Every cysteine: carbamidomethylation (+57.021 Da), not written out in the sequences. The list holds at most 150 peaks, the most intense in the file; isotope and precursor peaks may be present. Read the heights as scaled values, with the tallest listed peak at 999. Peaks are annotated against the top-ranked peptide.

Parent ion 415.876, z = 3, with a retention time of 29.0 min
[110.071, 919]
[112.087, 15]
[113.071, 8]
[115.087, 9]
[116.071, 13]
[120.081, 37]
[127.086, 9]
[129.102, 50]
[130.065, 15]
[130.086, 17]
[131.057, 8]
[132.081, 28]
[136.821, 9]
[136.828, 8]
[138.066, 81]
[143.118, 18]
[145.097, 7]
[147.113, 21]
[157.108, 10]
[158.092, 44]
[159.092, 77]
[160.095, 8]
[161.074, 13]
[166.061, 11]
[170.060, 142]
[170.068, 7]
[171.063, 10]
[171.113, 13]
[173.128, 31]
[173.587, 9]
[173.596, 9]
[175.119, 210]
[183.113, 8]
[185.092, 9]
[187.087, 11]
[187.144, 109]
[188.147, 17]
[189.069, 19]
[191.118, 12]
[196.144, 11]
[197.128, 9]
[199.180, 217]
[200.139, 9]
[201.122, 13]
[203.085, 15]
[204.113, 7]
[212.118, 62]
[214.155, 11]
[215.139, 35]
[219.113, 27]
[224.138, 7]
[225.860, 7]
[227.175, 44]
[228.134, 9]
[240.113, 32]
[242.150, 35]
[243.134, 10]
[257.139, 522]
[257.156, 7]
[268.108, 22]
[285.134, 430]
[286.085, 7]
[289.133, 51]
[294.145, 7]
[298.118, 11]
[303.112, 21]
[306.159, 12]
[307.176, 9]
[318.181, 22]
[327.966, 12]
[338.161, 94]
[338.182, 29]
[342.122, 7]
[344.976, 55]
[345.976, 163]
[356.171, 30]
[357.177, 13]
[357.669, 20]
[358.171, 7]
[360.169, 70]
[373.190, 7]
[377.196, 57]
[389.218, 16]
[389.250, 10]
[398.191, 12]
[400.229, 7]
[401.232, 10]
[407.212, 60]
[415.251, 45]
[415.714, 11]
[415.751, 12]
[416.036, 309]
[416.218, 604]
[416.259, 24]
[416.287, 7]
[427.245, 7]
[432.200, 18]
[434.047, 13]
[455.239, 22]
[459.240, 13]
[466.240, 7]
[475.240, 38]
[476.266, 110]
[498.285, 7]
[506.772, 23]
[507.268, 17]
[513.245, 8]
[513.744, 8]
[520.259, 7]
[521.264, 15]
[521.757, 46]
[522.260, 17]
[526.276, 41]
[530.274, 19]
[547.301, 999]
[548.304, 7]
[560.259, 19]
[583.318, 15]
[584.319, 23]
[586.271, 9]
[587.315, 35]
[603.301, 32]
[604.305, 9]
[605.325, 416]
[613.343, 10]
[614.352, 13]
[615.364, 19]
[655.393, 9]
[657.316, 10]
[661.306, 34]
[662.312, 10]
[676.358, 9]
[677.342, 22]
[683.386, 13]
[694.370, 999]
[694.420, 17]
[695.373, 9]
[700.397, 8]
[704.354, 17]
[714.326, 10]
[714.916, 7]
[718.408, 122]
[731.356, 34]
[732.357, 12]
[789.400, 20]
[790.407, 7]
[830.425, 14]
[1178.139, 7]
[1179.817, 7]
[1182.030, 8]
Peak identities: y1 at 175.119, y2 at 338.182, y3 at 475.240, y4 at 603.301, y5 at 731.356, y6 at 830.425, y7(2+) at 466.240, y8(2+) at 530.274, y1-H2O at 157.108, y1-NH3 at 158.092, y4-NH3 at 586.271, y5-NH3 at 714.326, y5-NH3(2+) at 357.669, y8-H2O(2+) at 521.264, y8-NH3(2+) at 521.757, b2-NH3 at 298.118, immonium H at 110.071, immonium R-NH3 at 112.087, immonium W at 159.092, immonium W+i at 160.095, y5-NH3(2+)+i at 358.171, y8-NH3(2+)+i at 522.260, y4+i at 604.305, y5+i at 732.357
Assignment: WQTVQQHYR, firm, 99%
Modifications: none
Explained intensity: 18%
Bonds covered: 8 of 8
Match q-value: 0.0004
Source protein: Polysaccharide lyase 14 domain-containing protein (A0A0F7SL94)
Position in protein: 217-225
Further peaks fit a co-eluting peptide: HFAVAMR, 2+, precursor 416.22. Ions: b2 at 285.134, y2 at 306.159, b3 at 356.171, y3 at 377.196, b4 at 455.239, y4 at 476.266, b5 at 526.276, y5 at 547.301, b6 at 657.316, y6 at 694.370

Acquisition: Sample organism: Phaffia rhodozyma. Recorded for this sample: strain: CBS 6938; material: cells; time: 12 h culture; extract: K-ε-GG ubiquitin remnant peptide enrichment. The digesting enzyme was trypsin. Instrument = Q Exactive HF-X; fragmentation = HCD.